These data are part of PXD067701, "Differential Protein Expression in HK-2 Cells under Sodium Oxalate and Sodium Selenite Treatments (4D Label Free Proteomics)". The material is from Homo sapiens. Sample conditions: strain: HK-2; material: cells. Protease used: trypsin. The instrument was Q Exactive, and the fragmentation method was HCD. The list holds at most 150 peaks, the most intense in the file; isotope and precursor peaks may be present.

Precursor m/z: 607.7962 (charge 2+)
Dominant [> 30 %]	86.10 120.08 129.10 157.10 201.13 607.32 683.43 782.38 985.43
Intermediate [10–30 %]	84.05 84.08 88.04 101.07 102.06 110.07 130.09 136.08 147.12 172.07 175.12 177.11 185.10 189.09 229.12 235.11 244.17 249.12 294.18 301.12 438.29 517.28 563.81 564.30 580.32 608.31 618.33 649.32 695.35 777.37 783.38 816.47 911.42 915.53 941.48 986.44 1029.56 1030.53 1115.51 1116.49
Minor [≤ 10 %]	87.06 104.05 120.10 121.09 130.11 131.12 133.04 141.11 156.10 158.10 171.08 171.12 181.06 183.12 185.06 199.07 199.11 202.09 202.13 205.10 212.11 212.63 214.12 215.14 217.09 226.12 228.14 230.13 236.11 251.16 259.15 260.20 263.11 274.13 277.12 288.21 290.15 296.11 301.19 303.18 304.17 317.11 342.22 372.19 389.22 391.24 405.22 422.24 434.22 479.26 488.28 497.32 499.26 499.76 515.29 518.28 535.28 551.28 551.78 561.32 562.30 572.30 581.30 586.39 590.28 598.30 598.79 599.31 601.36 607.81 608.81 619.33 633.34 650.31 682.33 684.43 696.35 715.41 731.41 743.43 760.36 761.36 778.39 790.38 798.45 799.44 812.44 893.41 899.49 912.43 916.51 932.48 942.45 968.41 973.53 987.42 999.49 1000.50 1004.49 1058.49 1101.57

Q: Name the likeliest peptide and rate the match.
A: VGFESDTGGAFK
Chance of being right: 99%

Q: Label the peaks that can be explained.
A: immonium E-H2O (84.05), immonium K-NH3 (84.08), immonium D (88.04), immonium E (102.06), immonium F (120.08), immonium F isotope (121.09), a2 (129.10), y1-NH3 (130.09), a2 isotope (130.11), y1 (147.12), b2 (157.10), y2 (294.18), b3 (304.17), y4-NH3 (405.22), y4 (422.24), y5 (479.26), y6-H2O (562.30), y6 (580.32), prec-H2O++ (598.79), y7 (695.35), y7 isotope (696.35), y8 (782.38), y8 isotope (783.38), y9-H2O (893.41), y9 (911.42), y10 (1058.49), y11 (1115.51)